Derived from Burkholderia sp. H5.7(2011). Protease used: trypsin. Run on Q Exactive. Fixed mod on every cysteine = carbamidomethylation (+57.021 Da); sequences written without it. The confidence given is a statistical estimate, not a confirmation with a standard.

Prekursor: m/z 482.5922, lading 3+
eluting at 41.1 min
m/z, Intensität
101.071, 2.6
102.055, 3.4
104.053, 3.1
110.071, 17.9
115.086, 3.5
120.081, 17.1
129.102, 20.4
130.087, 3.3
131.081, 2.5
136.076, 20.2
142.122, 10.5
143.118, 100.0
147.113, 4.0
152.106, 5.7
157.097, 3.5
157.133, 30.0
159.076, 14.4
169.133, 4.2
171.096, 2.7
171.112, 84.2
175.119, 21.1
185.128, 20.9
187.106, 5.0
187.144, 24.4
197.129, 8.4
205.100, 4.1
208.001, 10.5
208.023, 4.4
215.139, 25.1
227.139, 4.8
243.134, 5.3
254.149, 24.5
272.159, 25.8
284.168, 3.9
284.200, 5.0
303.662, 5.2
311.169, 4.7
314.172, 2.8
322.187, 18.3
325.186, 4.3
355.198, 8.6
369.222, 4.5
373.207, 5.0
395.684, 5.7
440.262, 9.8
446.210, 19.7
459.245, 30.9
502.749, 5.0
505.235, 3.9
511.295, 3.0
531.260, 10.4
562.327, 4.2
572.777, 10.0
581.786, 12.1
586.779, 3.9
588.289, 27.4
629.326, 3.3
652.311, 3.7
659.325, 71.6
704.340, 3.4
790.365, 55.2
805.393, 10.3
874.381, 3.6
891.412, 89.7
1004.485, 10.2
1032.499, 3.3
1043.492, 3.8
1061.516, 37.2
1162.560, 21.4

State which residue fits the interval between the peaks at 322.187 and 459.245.
Taking the difference yields 137.058, in agreement with histidine (H), residue mass 137.059.

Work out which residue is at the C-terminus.
Arginine (R)

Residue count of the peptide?
13 residues long.

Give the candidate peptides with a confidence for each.
VALTGLTMAEHFR - 99%

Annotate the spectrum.
- immonium E, 102.055
- immonium M, 104.053
- immonium H, 110.071
- immonium F, 120.081
- int. TG-28, 131.081
- a2, 143.118
- int. AL-28, 157.133
- int. TG, 159.076
- b2, 171.112
- y1, 175.119
- int. AL, 185.128
- int. LT-28, 187.144
- int. LT-18, 197.129
- int. LT, 215.139
- int. LTG-18, 254.149
- int. LTG, 272.159
- b3, 284.200
- y2, 322.187
- int. TGLT, 373.207
- y6^2+, 395.684
- y7^2+, 446.210
- y3, 459.245
- y8^2+, 502.749
- y9^2+, 531.260
- y10-18^2+, 572.777
- y10^2+, 581.786
- y4, 588.289
- y11-18^2+, 629.326
- y5, 659.325
- y6, 790.365
- y7-17, 874.381
- y7, 891.412
- y9, 1061.516
- y10, 1162.560